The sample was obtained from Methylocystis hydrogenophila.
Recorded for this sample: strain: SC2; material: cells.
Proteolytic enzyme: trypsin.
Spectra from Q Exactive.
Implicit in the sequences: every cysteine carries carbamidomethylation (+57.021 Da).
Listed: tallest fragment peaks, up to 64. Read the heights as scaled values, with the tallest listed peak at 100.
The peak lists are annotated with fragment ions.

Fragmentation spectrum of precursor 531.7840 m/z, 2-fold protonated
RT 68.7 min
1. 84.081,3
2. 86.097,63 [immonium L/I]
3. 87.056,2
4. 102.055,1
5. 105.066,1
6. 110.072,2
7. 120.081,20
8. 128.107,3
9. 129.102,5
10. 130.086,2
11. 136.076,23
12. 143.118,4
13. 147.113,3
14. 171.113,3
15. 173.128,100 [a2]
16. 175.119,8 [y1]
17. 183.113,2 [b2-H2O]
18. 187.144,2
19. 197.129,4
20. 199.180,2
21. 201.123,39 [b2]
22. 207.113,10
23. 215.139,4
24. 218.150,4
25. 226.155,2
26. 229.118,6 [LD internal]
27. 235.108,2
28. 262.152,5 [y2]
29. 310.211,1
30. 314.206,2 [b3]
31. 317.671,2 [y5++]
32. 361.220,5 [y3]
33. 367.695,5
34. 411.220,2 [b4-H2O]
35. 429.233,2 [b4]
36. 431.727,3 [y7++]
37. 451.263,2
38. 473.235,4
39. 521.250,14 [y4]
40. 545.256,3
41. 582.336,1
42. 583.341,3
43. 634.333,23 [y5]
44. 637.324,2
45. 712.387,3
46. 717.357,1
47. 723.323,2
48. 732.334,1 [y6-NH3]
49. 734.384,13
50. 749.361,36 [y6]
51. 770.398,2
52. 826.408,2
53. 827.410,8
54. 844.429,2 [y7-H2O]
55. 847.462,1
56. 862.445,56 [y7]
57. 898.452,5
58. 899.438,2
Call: SILDLCVSR (prob. 99%)
Modified residues: only the fixed ones | Elemental formula: C44H79N13O15S | Error: -0.5 ppm | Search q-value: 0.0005 | Measured neutral mass: 1061.553 Da | Stretches of unproven order: S1-I2